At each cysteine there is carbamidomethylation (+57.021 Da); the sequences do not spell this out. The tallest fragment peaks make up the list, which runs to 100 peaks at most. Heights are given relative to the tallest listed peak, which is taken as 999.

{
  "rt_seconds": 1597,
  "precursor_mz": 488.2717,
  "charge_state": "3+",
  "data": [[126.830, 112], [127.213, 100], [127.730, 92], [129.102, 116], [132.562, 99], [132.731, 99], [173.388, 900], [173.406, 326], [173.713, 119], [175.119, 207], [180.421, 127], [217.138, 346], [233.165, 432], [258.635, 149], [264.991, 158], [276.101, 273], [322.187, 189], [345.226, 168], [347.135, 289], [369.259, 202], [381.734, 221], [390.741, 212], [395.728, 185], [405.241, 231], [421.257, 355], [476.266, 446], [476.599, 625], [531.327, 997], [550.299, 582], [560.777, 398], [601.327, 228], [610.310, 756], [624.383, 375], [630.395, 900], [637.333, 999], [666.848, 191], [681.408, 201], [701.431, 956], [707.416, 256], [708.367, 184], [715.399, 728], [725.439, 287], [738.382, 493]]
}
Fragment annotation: 175.119: y1 +R, 322.187: y2 +F, 421.257: y3 +V, 550.299: y4 +E, 637.333: y5 +S, 738.382: y6 +T, 369.259: b3 +LRV, 624.383: b6 +PTG, 725.439: b7 +T, 666.848: y12-NH3²⁺, 707.416: b7-H2O
Interpretation: LRVPTGTTSEVFR - 99%
Mods: none; Elemental formula: C64H107N19O20; Mass error: -0.5 ppm; Share of listed intensity explained: 27%; Bond coverage: 8 of 12; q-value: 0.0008; From protein: Chemotaxis phosphatase CheX-like domain-containing protein (FEAC_12450, A0A0D8FUY2); Position in protein: 122-134; Taxon: Ferrimicrobium acidiphilum

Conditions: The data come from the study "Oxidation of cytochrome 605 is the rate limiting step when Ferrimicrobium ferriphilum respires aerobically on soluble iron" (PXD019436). The origin of the sample is Ferrimicrobium acidiphilum DSM 19497. Sample details: run type: fraction series; strain: DSM 19497; material: cells; fraction: basic reverse phase fraction 10. Protein cleavage by trypsin. Instrument = Orbitrap Fusion; fragmentation = HCD.